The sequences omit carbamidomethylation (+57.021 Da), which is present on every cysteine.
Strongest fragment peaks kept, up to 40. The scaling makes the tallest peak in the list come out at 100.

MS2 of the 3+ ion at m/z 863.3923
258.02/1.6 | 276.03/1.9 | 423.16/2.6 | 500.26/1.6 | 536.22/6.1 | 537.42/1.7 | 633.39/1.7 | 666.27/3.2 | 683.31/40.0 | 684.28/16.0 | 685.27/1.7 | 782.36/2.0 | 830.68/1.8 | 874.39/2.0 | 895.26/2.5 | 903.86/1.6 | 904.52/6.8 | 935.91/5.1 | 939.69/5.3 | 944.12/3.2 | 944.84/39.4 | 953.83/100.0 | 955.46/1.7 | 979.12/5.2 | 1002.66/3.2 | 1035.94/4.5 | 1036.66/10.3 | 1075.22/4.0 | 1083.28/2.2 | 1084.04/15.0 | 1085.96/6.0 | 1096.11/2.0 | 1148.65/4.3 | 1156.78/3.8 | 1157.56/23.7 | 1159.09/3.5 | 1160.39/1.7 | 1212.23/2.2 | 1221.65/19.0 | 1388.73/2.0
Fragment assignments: 423.16: y3 +FQE; 683.31: y5 +PY; 782.36: y6 +V; 1035.94: y18^2+; 1085.96: y19^2+ +V; 1159.09: y20^2+ +F; 633.39: b6; 953.83: b18^2+; 666.27: y5-NH3; 1212.23: b22-H2O^2+; 944.84: b18-H2O^2+ or b18-NH3^2+; 684.28: y5 isotope
Peptide: GTLFVDPLSDGDACSRDVPYFQE
How sure: 0.90
Modified residues: only the fixed ones
Elemental formula: C113H166N28O40S
Calculated monoisotopic mass: 2587.1537 Da
Precursor error: +0.5 ppm
Protein: 1,3-beta-glucanosyltransferase gas1 (gas1, Q9P378)
Residues: 57-79
Protein's organism: Schizosaccharomyces pombe
Observed mass: 2587.155 Da

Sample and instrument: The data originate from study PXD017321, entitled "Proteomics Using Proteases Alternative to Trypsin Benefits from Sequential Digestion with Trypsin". The origin of the sample is Schizosaccharomyces pombe OY26. Experimental condition: strain: oy26; material: whole cell lysate; extract: in-gel digest with GluC. The proteins had been digested by Glu-C. MS/MS on LTQ Orbitrap Elite, fragmentation by CID. The fragment scans are low resolution (about ±0.5 m/z).